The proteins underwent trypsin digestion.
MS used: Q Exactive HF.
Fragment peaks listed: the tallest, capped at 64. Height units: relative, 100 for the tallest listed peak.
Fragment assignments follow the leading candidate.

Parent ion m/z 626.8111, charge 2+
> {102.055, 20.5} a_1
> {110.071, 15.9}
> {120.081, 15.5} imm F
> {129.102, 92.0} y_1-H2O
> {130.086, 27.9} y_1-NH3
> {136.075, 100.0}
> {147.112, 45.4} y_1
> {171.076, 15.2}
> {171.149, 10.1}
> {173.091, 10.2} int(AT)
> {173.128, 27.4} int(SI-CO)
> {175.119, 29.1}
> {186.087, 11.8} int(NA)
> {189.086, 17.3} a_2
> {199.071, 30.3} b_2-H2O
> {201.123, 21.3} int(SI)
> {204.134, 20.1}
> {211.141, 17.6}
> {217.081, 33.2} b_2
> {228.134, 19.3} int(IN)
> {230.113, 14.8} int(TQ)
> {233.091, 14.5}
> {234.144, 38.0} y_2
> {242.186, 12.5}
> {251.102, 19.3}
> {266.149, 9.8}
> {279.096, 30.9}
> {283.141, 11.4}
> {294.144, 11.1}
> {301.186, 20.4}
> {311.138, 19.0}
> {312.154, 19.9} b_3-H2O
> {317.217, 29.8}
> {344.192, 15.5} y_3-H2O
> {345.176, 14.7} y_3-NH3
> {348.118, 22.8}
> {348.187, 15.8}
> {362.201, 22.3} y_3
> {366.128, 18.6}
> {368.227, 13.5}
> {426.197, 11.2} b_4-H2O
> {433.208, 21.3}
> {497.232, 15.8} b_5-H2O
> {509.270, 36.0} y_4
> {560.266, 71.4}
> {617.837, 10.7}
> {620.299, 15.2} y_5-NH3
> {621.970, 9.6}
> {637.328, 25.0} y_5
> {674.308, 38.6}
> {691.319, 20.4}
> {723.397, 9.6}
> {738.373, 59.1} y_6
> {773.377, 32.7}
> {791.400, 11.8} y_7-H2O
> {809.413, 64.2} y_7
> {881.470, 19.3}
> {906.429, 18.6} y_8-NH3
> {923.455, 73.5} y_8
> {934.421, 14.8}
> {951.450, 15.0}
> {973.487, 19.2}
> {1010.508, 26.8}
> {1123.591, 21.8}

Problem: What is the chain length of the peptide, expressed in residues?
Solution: Residue count: 11.

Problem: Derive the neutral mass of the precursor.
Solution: (m/z − 1.00728) × 2 = 1251.608 Da.

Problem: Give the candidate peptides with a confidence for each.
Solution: ESINATQFQSK
Est. probability: 99%
Competing matches: nothing close

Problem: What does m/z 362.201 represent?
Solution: m/z 362.201 is labelled y_3, which refers to the last 3 residues (QSK), charge 1+.

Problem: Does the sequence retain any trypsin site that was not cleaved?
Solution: No missed cleavages.